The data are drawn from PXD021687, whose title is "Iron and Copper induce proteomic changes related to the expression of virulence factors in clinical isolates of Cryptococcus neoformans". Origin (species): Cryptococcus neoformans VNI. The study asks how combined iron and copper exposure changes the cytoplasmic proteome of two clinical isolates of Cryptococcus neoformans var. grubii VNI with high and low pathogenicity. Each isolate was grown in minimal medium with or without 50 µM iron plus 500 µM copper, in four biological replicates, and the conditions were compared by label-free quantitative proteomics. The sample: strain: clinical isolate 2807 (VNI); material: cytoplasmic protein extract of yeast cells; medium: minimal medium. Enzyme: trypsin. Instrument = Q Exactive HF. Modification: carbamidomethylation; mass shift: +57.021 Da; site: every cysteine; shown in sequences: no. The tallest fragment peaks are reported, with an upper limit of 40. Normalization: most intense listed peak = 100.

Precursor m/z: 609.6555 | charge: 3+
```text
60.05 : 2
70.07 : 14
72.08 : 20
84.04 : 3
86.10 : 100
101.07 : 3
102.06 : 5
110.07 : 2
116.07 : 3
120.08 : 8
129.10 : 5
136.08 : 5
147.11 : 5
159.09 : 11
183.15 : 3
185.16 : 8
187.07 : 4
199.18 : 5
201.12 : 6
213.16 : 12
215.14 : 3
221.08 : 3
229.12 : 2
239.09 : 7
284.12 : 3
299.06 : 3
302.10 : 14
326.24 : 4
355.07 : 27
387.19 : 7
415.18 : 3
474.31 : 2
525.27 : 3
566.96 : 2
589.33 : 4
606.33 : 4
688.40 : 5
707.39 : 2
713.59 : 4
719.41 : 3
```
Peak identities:
immonium S	60.05
immonium P	70.07
immonium V	72.08
immonium E-H2O	84.04
immonium L/I	86.10
immonium Q	101.07
immonium E	102.06
int(IV-CO)	185.16
b2	187.07
int(SI)	201.12
int(IV)	213.16
int(DI)	229.12
int(PAD)	284.12
b3	302.10
a4	387.19
b4	415.18
y4	474.31
int(PADLQ)	525.27
y5	589.33
y6	688.40
Candidate: GEDIPADLQSIVDSVLR
Estimated confidence: 90%
Could also be: n/a
Modified residues: none; Precursor mass error: +1.4 ppm; Matched intensity: 67%; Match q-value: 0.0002; Protein match: 26S proteasome regulatory subunit RPN2 (CNAG_06175, J9VVD8); Taxon: Cryptococcus neoformans; Residues whose order the peaks leave open: G1-E2, P5-I11, S14-R17